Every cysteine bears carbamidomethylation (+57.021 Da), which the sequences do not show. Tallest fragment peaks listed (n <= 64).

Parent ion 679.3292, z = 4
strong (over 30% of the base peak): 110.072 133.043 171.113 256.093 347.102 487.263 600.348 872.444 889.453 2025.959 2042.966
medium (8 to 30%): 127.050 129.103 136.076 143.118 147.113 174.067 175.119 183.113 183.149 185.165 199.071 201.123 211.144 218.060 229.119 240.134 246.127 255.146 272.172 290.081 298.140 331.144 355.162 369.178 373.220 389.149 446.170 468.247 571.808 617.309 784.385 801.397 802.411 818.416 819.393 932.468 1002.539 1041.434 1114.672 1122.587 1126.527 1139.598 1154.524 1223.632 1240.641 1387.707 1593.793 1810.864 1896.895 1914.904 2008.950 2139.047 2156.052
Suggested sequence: IGCEVIGASTDSHFTHLAW[Dioxidation]INTPR 0.90
Mods: dioxidation on W19
Chemical formula: C118H180N34O38S
Calculated mass: 2713.2918 Da
Error: -1.5 ppm
Matched intensity: 58%
Bond coverage: 16 of 23
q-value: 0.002
Stretches of unproven order: I1-G2, E4-V5, G7-A8, S9-H13
Fragment assignments:
110.07  H immonium
133.04  C(cam) immonium
143.12  a2
171.11  b2
175.12  y1
201.12  internal-EV-CO
218.06  internal-GC
229.12  internal-EV
255.15  y2-NH3
272.17  y2
290.08  internal-CE
331.14  b3
347.10  internal-GCE
373.22  y3
389.15  internal-CEV
446.17  internal-GCEV
487.26  y4
600.35  y5
801.40  y6-NH3
818.42  y6
889.45  y7
1002.54  y8
1139.60  y9
1240.64  y10
1387.71  y11
1593.79  y13-H2O
1810.86  y15-NH3
1896.90  b18
1914.90  y16
2025.96  y18-NH3
2042.97  y18
2156.05  y19

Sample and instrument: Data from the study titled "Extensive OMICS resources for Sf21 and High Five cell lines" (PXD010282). Species in the dataset: Spodoptera frugiperda and Trichoplusia ni. Conditions of this sample: strain: Sf21; material: cells; extract: tryptic peptides, high pH reversed-phase prefractionated; method: MaxQuant Andromeda peak list, HCD FTMS. The peptides result from digestion with trypsin. Fragments with a clear isotope pattern were recalculated as singly charged ions.